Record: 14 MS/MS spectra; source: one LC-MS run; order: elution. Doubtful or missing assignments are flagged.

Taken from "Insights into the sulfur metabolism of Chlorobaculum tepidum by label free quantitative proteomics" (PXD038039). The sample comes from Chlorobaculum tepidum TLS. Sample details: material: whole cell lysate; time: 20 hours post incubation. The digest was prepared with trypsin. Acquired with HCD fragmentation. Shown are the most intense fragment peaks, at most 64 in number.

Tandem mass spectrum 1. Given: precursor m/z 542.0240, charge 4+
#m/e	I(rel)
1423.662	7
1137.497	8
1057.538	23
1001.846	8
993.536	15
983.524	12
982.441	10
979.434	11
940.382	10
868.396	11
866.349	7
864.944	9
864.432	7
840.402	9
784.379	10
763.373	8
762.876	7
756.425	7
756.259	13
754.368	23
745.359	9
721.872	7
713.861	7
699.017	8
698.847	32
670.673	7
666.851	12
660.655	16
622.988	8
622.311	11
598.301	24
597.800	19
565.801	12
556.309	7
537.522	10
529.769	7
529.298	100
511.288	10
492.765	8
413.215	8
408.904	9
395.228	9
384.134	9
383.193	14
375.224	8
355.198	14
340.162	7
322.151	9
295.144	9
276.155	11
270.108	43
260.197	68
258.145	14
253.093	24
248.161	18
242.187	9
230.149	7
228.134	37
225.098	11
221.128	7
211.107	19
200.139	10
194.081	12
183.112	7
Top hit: AIDHMQEDLKAKEELHEK selected as M+1, probable, 90%
Chemical formula: C92H150N26O32S
Monoisotopic mass: 2163.0630 Da
Source protein: Transcriptional regulator (CT1571, Q8KC55)
Neutral mass: 2164.067 Da (M+1 peak)
Ions assigned:
* 276.155 = y(2)
* 413.215 = y(3)
* 784.379 = y(6)
* 983.524 = y(8)
* 556.309 = y(9)²⁺
* 408.904 = y(10)³⁺
* 864.432 = y(14)²⁺
* 622.311 = y(15)³⁺
* 660.655 = y(16)³⁺
* 940.382 = b(8)
* 258.145 = y(2)-H2O
* 537.522 = precursor-NH3⁴⁺

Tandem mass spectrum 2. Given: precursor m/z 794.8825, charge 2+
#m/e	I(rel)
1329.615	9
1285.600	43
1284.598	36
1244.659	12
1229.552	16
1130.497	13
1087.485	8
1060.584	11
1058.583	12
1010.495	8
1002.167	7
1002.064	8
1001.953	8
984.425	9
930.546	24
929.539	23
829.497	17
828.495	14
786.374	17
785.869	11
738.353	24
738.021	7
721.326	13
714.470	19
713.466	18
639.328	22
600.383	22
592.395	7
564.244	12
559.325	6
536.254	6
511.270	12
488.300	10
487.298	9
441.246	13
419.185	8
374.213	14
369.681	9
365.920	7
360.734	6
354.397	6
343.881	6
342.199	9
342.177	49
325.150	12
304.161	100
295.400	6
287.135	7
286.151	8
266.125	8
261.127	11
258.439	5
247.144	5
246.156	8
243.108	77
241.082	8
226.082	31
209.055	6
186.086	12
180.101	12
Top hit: NQVVFFDYRDER selected as M+1, secure, 98%
Chemical formula: C71H102N20O22
Monoisotopic mass: 1586.7478 Da
Source protein: Small ribosomal subunit protein bS18 (rpsR, Q8KAM3)
Neutral mass: 1587.750 Da (M+1 peak)
Ions assigned:
* 304.161 = y(2)
* 419.185 = y(3)
* 738.353 = y(5)
* 243.108 = b(2)
* 342.177 = b(3)
* 441.246 = b(4)
* 1284.598 = b(10)
* 286.151 = y(2)-H2O
* 287.135 = y(2)-NH3
* 721.326 = y(5)-NH3
* 1130.497 = y(8)-NH3
* 1229.552 = y(9)-NH3
* 226.082 = b(2)-NH3
* 325.150 = b(3)-NH3
* 785.869 = precursor-NH3²⁺
* 247.144 = internal VF
* 564.244 = internal YRDE
* 786.374 = precursor-NH3²⁺ iso1
* 1285.600 = b(10) iso1

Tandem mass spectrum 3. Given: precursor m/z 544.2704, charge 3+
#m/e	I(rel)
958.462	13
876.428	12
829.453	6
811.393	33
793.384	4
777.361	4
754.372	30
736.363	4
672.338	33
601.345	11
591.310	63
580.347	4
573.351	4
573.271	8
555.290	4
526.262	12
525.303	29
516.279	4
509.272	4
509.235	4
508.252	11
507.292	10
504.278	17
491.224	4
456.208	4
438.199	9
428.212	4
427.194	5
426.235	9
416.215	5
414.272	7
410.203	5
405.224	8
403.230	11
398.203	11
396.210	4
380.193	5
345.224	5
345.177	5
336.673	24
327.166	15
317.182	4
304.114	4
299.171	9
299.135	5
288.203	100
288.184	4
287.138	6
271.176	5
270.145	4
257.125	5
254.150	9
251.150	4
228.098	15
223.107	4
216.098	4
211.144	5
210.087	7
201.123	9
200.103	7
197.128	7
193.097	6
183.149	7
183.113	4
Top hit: VPLSQM(ox)FGYSTDLR selected as M+1, secure, 99%
Chemical formula: C72H112N18O23S
Monoisotopic mass: 1628.7868 Da
Source protein: Elongation factor G (fusA-1, Q8KAG9)
Neutral mass: 1629.789 Da (M+1 peak)
Ions assigned:
* 288.203 = y(2)
* 403.230 = y(3)
* 504.278 = y(4)
* 591.310 = y(5)
* 754.372 = y(6)
* 811.393 = y(7)
* 958.462 = y(8)
* 197.128 = b(2)
* 525.303 = b(5)
* 672.338 = b(6)
* 876.428 = b(8)
* 271.176 = y(2)-NH3
* 736.363 = y(6)-H2O
* 793.384 = y(7)-H2O
* 507.292 = b(5)-H2O
* 183.113 = internal LS-H2O
* 183.149 = internal PL-CO
* 201.123 = internal LS
* 211.144 = internal PL
* 216.098 = internal SQ
* 304.114 = internal STD
* 426.235 = internal PLSQ
* 573.271 = internal PLSQM(ox)

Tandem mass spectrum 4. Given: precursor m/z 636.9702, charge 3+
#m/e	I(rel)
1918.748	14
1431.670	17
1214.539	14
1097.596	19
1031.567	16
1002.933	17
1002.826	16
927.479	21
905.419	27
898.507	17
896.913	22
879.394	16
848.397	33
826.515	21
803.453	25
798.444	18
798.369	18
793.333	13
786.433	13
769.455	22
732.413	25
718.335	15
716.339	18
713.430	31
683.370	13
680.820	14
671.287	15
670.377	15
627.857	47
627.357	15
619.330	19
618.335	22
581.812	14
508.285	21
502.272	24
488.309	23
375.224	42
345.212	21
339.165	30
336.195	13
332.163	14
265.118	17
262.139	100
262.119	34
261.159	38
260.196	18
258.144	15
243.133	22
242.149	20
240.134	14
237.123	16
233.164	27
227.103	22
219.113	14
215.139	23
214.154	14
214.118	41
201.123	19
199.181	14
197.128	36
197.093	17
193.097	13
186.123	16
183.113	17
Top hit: VNTYAGPEQEYFLIDK with a sodium ion in place of a proton (+21.982 Da); the site is not settled, probable, 90%
Source protein: Glutamine synthetase (glnA, Q8KCK4)
Neutral mass: 1907.889 Da
Ions assigned:
* 262.139 = y(2)
* 375.224 = y(3)
* 488.309 = y(4)
* 798.444 = y(6)
* 927.479 = y(7)
* 680.820 = y(11)²⁺
* 1431.670 = y(12)
* 716.339 = y(12)²⁺
* 848.397 = y(14)²⁺
* 905.419 = y(15)²⁺
* 214.118 = b(2)
* 896.913 = y(15)-NH3²⁺
* 197.093 = b(2)-NH3
* 186.123 = a(2)

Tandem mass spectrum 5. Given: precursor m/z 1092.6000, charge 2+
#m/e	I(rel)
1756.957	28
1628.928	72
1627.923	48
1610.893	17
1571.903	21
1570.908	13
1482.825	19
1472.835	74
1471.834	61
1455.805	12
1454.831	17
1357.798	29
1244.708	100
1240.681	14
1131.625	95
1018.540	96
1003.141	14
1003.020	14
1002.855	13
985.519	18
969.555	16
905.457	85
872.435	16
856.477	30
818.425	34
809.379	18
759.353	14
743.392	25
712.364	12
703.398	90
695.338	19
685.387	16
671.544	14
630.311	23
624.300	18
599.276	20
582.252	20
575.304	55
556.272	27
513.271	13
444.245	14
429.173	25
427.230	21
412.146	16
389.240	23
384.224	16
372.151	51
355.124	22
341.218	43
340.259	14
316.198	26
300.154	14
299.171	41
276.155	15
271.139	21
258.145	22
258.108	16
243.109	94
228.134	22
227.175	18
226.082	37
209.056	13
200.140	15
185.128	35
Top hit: AINQEGVNIIILSDKGELEK selected as M+1, secure, 99%
Chemical formula: C95H163N25O33
Monoisotopic mass: 2182.1845 Da
Source protein: Glutamate synthase [NADPH] large chain (gltB, Q8KFC6)
Neutral mass: 2183.185 Da (M+1 peak)
Ions assigned:
* 276.155 = y(2)
* 389.240 = y(3)
* 575.304 = y(5)
* 703.398 = y(6)
* 818.425 = y(7)
* 905.457 = y(8)
* 1018.540 = y(9)
* 1131.625 = y(10)
* 1244.708 = y(11)
* 1357.798 = y(12)
* 1471.834 = y(13)
* 1570.908 = y(14)
* 1627.923 = y(15)
* 1756.957 = y(16)
* 185.128 = b(2)
* 299.171 = b(3)
* 427.230 = b(4)
* 556.272 = b(5)
* 712.364 = b(7)
* 258.145 = y(2)-H2O
* 685.387 = y(6)-H2O
* 1610.893 = y(15)-NH3
* 695.338 = b(7)-NH3
* 809.379 = b(8)-NH3
* 200.140 = internal IN-CO
* 227.175 = internal II
* 228.134 = internal IN
* 243.109 = internal NQ
* 258.108 = internal QE
* 271.139 = internal GVN
* 300.154 = internal GEL
* 340.259 = internal III
* 341.218 = internal NII
* 372.151 = internal NQE
* 384.224 = internal GVNI
* 429.173 = internal NQEG
* 444.245 = internal LSDK
* 1472.835 = y(13) iso1
* 1571.903 = y(14) iso1
* 1628.928 = y(15) iso1

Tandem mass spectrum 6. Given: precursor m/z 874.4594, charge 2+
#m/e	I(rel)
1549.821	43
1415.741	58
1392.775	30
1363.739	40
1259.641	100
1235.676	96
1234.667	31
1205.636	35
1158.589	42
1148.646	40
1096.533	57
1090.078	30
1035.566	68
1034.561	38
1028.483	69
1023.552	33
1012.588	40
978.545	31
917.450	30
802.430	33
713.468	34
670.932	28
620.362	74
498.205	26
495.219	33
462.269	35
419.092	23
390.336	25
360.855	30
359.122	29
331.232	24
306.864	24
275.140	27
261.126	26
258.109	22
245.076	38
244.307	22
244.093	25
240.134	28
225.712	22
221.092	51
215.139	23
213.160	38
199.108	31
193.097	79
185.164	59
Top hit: TPWQSLGAQ(deam)LYVEVR, favoured, 75%
Neutral mass: 1746.904 Da
Ions assigned:
* 978.545 = y(8)
* 1035.566 = y(9)
* 1148.646 = y(10)
* 1235.676 = y(11)
* 1363.739 = y(12)
* 1549.821 = y(13)
* 199.108 = b(2)

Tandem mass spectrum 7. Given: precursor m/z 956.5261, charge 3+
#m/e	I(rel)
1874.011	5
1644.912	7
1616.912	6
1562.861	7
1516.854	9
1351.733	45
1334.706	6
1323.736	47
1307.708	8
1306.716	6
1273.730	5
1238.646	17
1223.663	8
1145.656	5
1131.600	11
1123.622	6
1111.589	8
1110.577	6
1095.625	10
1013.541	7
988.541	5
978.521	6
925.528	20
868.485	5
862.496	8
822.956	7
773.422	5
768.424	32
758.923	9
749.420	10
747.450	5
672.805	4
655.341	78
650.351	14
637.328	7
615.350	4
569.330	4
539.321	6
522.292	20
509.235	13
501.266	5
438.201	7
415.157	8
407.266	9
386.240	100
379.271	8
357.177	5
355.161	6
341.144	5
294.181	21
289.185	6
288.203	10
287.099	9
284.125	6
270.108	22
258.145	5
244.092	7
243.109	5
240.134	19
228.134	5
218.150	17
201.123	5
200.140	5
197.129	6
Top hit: INGN(deam)QSIGIRPTVPPVIDQVLPGDPAAK, outside chance, 35%; alternatively IN(deam)GNQSIGIRPTVPPVIDQVLPGDPAAK, outside chance, 25%; alternatively INGNQ(deam)SIGIRPTVPPVIDQVLPGDPAAK, outside chance, 20%
Positional isomers that this scan does not fully resolve.
Source protein: Zinc metalloprotease (CT0124, Q8KG44)
Neutral mass: 2866.556 Da
Ions assigned, assuming the first:
* 218.150 = y(2)
* 289.185 = y(3)
* 386.240 = y(4)
* 501.266 = y(5)
* 655.341 = y(7)
* 768.424 = y(8)
* 1110.577 = y(11)
* 1223.663 = y(12)
* 758.923 = y(15)²⁺
* 228.134 = b(2)
* 1351.733 = b(13)
* 773.422 = b(15)²⁺
* 1644.912 = b(16)
* 822.956 = b(16)²⁺
* 201.123 = y(2)-NH3
* 637.328 = y(7)-H2O
* 978.521 = y(10)-NH3
* 1334.706 = b(13)-NH3
* 200.140 = a(2)
* 1323.736 = a(13)
* 1616.912 = a(16)
* 197.129 = internal VP
* 240.134 = internal PAA
* 244.092 = internal N(deam)Q
* 258.145 = internal SIG
* 270.108 = internal PGD
* 284.125 = internal DPA
* 287.099 = internal NGN(deam)
* 294.181 = internal VPP
* 341.144 = internal GDPA
* 355.161 = internal DPAA
* 357.177 = internal IDQ
* 407.266 = internal PPVI
* 415.157 = internal NGN(deam)Q
* 438.201 = internal PGDPA
* 509.235 = internal PGDPAA
* 522.292 = internal PPVID
* 650.351 = internal PPVIDQ
* 1111.589 = y(11) iso1

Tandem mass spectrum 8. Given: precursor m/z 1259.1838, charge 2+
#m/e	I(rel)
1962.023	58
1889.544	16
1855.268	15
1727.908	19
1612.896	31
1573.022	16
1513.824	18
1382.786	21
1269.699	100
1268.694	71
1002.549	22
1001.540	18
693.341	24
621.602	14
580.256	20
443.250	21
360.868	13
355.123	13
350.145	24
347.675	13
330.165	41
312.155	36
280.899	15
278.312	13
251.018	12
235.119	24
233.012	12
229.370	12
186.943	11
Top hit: ISEILPHDVMLPAVGQGALGIETR selected as M+1, outside chance, 35%; alternatively ISEILPHDVMLPAVGQ(deam)GALGIETR, outside chance, 25%
The 1 Da shift has two readings: isotope or deamidation.
Neutral mass: 2516.353 Da (M+1 peak)
Ions assigned, assuming the first:
* 1001.540 = y(10)
* 1268.694 = y(13)
* 330.165 = b(3)
* 443.250 = b(4)
* 312.155 = b(3)-H2O
* 350.145 = internal PHD
* 580.256 = internal PHDVM
* 693.341 = internal PHDVML
* 1002.549 = y(10) iso1
* 1269.699 = y(13) iso1

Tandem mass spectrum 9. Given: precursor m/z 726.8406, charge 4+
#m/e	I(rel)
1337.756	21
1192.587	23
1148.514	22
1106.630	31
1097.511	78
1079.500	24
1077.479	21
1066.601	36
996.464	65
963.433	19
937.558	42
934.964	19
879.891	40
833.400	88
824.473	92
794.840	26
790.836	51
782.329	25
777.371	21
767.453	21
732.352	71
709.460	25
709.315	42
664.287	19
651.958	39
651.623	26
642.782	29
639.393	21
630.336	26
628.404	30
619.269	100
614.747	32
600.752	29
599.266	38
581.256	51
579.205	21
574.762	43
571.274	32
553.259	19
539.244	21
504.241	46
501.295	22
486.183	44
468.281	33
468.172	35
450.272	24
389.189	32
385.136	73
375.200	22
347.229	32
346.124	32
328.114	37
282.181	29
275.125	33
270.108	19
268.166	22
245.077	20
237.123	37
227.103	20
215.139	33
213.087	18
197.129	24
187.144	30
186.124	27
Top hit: HHLLEM(ox)ADNASTEDLLTYTLDEAER selected as M+1, secure, 99%
Chemical formula: C122H191N33O47S
Monoisotopic mass: 2902.3291 Da
Source protein: histidine kinase (CT0531, Q8KF01)
Neutral mass: 2903.333 Da (M+1 peak)
Ions assigned:
* 375.200 = y(3)
* 504.241 = y(4)
* 619.269 = y(5)
* 732.352 = y(6)
* 833.400 = y(7)
* 996.464 = y(8)
* 1097.511 = y(9)
* 275.125 = b(2)
* 501.295 = b(4)
* 630.336 = b(5)
* 777.371 = b(6)
* 389.189 = b(6)²⁺
* 963.433 = b(8)
* 1077.479 = b(9)
* 539.244 = b(9)²⁺
* 1148.514 = b(10)
* 574.762 = b(10)²⁺
* 790.836 = b(14)²⁺
* 1079.500 = y(9)-H2O
* 1192.587 = y(10)-H2O
* 782.329 = b(14)-NH3²⁺
* 328.114 = internal TED-H2O
* 346.124 = internal TED

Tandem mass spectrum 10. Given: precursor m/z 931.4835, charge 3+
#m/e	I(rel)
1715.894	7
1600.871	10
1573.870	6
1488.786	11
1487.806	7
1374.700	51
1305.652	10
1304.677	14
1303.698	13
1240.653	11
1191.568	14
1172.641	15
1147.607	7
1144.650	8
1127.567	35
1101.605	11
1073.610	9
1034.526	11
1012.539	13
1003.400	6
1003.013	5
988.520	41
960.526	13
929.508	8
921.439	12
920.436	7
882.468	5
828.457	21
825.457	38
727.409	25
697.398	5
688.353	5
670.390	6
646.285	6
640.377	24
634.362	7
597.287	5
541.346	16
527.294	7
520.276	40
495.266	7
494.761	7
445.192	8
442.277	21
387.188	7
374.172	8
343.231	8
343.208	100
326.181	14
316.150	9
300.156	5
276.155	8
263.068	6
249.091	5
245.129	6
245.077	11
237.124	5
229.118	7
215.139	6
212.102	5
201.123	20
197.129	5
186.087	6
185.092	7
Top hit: REQLLGQYLASDIIDM(ox)TTGEVVPAR selected as M+1, secure, 99%
Chemical formula: C120H199N33O41S
Monoisotopic mass: 2790.4222 Da
Source protein: DNA-directed RNA polymerase subunit beta (rpoB, Q8KG15)
Neutral mass: 2791.429 Da (M+1 peak)
Ions assigned:
* 343.208 = y(3)
* 442.277 = y(4)
* 541.346 = y(5)
* 670.390 = y(6)
* 727.409 = y(7)
* 828.457 = y(8)
* 929.508 = y(9)
* 1191.568 = y(11)
* 527.294 = b(4)
* 640.377 = b(5)
* 697.398 = b(6)
* 825.457 = b(7)
* 988.520 = b(8)
* 494.761 = b(8)²⁺
* 1101.605 = b(9)
* 1172.641 = b(10)
* 1374.700 = b(12)
* 1600.871 = b(14)
* 1715.894 = b(15)
* 326.181 = y(3)-NH3
* 1012.539 = y(10)-CH4SO
* 1127.567 = y(11)-CH4SO
* 1240.653 = y(12)-CH4SO
* 960.526 = a(8)
* 1073.610 = a(9)
* 1144.650 = a(10)
* 186.087 = internal GQ
* 197.129 = internal VP
* 201.123 = internal DI-CO
* 229.118 = internal DI
* 249.091 = internal M(ox)T
* 263.068 = internal DM(ox)
* 316.150 = internal SDI
* 387.188 = internal LASD
* 495.266 = b(8)²⁺ iso1

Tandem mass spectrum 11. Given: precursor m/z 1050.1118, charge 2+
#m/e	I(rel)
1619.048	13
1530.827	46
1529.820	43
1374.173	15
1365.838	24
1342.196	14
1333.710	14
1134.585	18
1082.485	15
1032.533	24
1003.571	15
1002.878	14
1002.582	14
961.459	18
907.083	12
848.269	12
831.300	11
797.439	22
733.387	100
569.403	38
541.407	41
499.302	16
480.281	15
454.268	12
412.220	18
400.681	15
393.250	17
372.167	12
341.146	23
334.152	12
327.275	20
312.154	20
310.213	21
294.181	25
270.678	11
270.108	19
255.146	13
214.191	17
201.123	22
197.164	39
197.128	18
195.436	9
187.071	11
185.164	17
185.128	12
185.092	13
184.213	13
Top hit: KIITLPVSLTGLEPGDAVFK selected as M+1, probable, 90%
Chemical formula: C98H164N22O28
Monoisotopic mass: 2097.2085 Da
Source protein: Putative arsenical pump-driving ATPase (CT1945, Q46366)
Neutral mass: 2098.209 Da (M+1 peak)
Ions assigned:
* 294.181 = y(2)
* 393.250 = y(3)
* 733.387 = y(7)
* 1032.533 = y(10)
* 1333.710 = y(13)
* 1529.820 = y(15)
* 569.403 = b(5)
* 1365.838 = b(13)
* 214.191 = a(2)
* 327.275 = a(3)
* 541.407 = a(5)
* 270.108 = internal PGD
* 310.213 = internal LPV
* 341.146 = internal PGDA
* 1530.827 = y(15) iso1

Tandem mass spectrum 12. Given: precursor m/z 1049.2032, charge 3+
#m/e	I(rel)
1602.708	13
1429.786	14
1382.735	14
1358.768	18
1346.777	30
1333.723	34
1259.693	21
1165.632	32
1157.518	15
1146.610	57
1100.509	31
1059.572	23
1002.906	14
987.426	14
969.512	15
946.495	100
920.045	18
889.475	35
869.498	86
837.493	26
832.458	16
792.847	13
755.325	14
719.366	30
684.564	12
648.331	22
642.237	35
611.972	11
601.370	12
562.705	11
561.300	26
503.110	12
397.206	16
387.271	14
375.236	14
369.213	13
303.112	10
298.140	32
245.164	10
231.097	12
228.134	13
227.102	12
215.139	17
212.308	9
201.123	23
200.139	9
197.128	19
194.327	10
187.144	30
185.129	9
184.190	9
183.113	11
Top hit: EPMGNMIVDIGGGTTEIAVISLGGIASGESLR selected as M+1, secure, 99%
Chemical formula: C133H226N36O47S2
Monoisotopic mass: 3143.5843 Da
Source protein: Cell shape-determining protein MreB (mreB-1, Q8KEY5)
Neutral mass: 3144.588 Da (M+1 peak)
Ions assigned:
* 375.236 = y(3)
* 561.300 = y(5)
* 648.331 = y(6)
* 719.366 = y(7)
* 832.458 = y(8)
* 889.475 = y(9)
* 946.495 = y(10)
* 1059.572 = y(11)
* 1146.610 = y(12)
* 1259.693 = y(13)
* 1358.768 = y(14)
* 1429.786 = y(15)
* 227.102 = b(2)
* 987.426 = b(9)
* 1100.509 = b(10)
* 1157.518 = b(11)
* 1602.708 = b(16)
* 642.237 = b(6)-H2O
* 755.325 = b(7)-H2O
* 183.113 = internal IS-H2O
* 185.129 = internal IA
* 201.123 = internal IS
* 228.134 = internal IGG
* 231.097 = internal TE
* 303.112 = internal MGN

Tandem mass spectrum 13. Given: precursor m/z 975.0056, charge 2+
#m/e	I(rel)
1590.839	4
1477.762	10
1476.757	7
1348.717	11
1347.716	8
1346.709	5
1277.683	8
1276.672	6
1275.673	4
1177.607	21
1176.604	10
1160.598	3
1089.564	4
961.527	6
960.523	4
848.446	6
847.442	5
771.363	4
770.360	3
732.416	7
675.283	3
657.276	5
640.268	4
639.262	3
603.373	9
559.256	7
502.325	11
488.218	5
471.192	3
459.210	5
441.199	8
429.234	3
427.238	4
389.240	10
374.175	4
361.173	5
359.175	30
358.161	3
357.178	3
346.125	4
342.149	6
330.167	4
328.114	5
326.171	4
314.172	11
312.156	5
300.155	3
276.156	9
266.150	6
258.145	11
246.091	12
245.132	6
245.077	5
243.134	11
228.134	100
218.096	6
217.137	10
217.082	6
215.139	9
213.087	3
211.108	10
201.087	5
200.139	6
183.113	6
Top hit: INMLEAVSELDETLLEK selected as M+2, secure, 98%
Chemical formula: C84H143N19O31S
Monoisotopic mass: 1945.9918 Da
Source protein: Elongation factor G (fusA-1, Q8KAG9)
Neutral mass: 1947.997 Da (M+2 peak)
Ions assigned:
* 276.156 = y(2)
* 389.240 = y(3)
* 502.325 = y(4)
* 603.373 = y(5)
* 732.416 = y(6)
* 847.442 = y(7)
* 960.523 = y(8)
* 1089.564 = y(9)
* 1176.604 = y(10)
* 1275.673 = y(11)
* 1346.709 = y(12)
* 228.134 = b(2)
* 359.175 = b(3)
* 258.145 = y(2)-H2O
* 211.108 = b(2)-NH3
* 342.149 = b(3)-NH3
* 200.139 = a(2)
* 201.087 = internal EA
* 215.139 = internal TL
* 217.082 = internal SE
* 217.137 = internal ML-CO
* 218.096 = internal NM-CO
* 243.134 = internal LE
* 245.077 = internal DE
* 245.132 = internal ML
* 246.091 = internal NM
* 300.155 = internal EAV
* 312.156 = internal SEL-H2O
* 314.172 = internal LEA
* 328.114 = internal DET-H2O
* 330.167 = internal SEL
* 346.125 = internal DET
* 358.161 = internal ELD
* 374.175 = internal MLE
* 429.234 = internal VSEL
* 459.210 = internal LDET
* 488.218 = internal NMLE
* 848.446 = y(7) iso1
* 961.527 = y(8) iso1
* 1177.607 = y(10) iso1
* 1276.672 = y(11) iso1
* 1277.683 = y(11) iso2
* 1347.716 = y(12) iso1
* 1348.717 = y(12) iso2

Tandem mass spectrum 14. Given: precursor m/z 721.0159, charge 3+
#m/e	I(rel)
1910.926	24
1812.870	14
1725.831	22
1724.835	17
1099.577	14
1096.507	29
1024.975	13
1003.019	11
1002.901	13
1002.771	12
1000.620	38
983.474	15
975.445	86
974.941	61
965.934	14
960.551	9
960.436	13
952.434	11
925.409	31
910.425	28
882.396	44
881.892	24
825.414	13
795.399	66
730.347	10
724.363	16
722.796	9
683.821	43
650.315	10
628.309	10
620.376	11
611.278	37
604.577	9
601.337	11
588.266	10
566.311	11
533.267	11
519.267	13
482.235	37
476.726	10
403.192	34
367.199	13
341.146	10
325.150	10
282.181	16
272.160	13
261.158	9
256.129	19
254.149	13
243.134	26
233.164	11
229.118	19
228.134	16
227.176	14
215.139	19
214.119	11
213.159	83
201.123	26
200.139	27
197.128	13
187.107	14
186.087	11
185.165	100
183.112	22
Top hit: LVVSPGVDFIWDAIEGYSR plus a calcium ion in place of two protons (+37.947 Da), site not determined, probable, 90%
Source protein: Sulfide dehydrogenase, flavoprotein subunit (fccB-1, Q8KDN1)
Neutral mass: 2160.026 Da
Ions assigned:
* 482.235 = y(4)
* 611.278 = y(5)
* 724.363 = y(6)
* 795.399 = y(7)
* 910.425 = y(8)
* 1096.507 = y(9)
* 881.892 = y(15)²⁺
* 925.409 = y(16)²⁺
* 974.941 = y(17)²⁺
* 213.159 = b(2)
* 965.934 = y(17)-H2O²⁺
* 185.165 = a(2)
* 254.149 = internal PGV
* 882.396 = y(15)²⁺ iso1
* 975.445 = y(17)²⁺ iso1